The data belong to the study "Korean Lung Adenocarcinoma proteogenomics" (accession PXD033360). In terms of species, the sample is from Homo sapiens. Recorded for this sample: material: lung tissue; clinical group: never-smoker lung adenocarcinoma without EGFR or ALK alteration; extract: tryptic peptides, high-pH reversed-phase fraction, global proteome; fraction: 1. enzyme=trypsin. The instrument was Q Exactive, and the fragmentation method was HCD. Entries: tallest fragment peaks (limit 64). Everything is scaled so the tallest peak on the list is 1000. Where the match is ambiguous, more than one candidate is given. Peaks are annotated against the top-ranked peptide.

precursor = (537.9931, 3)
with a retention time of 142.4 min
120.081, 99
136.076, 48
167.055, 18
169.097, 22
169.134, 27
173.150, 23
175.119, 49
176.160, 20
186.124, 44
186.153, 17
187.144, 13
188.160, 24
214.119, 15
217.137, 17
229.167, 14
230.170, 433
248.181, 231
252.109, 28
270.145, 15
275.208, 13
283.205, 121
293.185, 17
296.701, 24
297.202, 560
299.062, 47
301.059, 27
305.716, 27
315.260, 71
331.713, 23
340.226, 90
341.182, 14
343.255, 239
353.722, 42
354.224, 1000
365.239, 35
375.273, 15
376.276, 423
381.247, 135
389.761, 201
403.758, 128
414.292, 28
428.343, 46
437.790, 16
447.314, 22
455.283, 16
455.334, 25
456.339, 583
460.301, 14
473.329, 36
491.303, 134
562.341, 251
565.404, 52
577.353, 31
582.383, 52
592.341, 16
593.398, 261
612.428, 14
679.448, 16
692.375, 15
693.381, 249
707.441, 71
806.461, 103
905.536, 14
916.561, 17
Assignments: 186.124 int NV-CO, 214.119 int NV, 230.170 intact tag, 252.109 int HN, 297.202 b3(2+), 315.260 a1, 343.255 b1, 354.224 b4(2+), 376.276 y1, 403.758 b5(2+), 428.343 a2, 456.339 b2, 460.301 b6(2+), 491.303 y2, 562.341 y3, 565.404 a3, 593.398 b3, 679.448 a4, 693.381 y4, 707.441 b4, 806.461 y5, 905.536 y6
Possible peptides: {"[TMT6plex]-LLHNVLMADK[TMT6plex]": "99%"}
Molecular formula: C67[13C]8H128N16[15N]2O18S
Calculated monoisotopic mass: 1610.9584 Da
Error: -0.6 ppm
Explained intensity: 73%
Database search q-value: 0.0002
Species: Homo sapiens
Precursor neutral mass: 1610.957 Da